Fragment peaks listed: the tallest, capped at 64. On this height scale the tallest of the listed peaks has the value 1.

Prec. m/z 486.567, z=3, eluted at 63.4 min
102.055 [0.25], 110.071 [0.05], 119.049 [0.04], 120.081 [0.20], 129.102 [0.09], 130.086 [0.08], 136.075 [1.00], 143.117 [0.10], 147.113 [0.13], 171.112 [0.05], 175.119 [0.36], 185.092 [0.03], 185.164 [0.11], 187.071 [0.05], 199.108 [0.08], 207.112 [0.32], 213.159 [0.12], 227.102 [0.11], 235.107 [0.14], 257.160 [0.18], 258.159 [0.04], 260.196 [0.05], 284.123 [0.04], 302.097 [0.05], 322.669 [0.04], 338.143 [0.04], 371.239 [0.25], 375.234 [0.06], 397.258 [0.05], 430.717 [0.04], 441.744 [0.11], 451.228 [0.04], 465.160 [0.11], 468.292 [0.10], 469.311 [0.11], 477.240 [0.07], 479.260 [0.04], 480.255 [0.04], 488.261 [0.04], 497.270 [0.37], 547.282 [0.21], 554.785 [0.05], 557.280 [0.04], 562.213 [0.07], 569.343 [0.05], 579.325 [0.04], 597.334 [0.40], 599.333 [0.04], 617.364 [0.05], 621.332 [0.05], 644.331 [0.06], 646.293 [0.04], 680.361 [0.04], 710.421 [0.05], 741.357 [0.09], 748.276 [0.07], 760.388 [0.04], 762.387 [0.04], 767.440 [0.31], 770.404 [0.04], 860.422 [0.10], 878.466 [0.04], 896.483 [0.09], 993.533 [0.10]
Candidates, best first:
1. YADDPEGLEAHLK (almost certain, 99%)
PTMs: none; Formula: C64H96N16O23; Explained intensity: 63%; Backbone bonds with an ion: 11 of 12; Measured neutral mass: 1456.679 Da
Matched peaks: [(136.08, "imm. Y"), (597.33, "y5"), (497.27, "y9++"), (207.11, "a2"), (767.44, "y7"), (102.06, "imm. E"), (235.11, "b2"), (147.11, "y1"), (227.10, "internal PE"), (465.16, "b4"), (993.53, "y9"), (143.12, "internal GL-CO"), (468.29, "y4"), (129.10, "y1-H2O"), (896.48, "y8"), (130.09, "y1-NH3"), (199.11, "internal PE-CO"), (562.21, "b5"), (748.28, "b7"), (110.07, "imm. H"), (260.20, "y2"), (171.11, "internal GL"), (397.26, "y3"), (710.42, "y6"), (302.10, "internal ADD"), (187.07, "internal AD"), (554.79, "y10++"), (338.14, "internal EAH"), (284.12, "internal PEG"), (878.47, "y8-H2O"), (451.23, "internal LEAH"), (488.26, "y9-H2O++"), (579.33, "y5-H2O")]

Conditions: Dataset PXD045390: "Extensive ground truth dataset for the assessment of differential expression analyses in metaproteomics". Digestion protease: trypsin. Fragmentation: HCD; instrument: Orbitrap Exploris 480.